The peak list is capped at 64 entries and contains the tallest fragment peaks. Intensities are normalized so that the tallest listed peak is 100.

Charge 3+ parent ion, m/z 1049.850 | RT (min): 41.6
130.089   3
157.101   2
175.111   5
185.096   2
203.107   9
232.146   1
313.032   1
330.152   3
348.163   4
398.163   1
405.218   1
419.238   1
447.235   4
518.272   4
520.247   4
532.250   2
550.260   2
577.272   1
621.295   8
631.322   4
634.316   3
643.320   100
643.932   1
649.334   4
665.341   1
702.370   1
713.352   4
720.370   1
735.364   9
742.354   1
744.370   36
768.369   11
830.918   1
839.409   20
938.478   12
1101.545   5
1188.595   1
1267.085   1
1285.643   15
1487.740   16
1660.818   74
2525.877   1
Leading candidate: QHGKVEIIANDQGNRTTPSYVAFTDTER
Probability correct: 60%
Precursor neutral mass: 3146.528 Da
Peaks accounted for: 203.11: y3 2+, 621.30: y5, 744.37: b14-NH3 2+, 830.92: b15 2+, 1188.60: b11-NH3, 1487.74: b14-NH3

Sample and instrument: Sampled organism(s): Homo sapiens. Fragmented by HCD.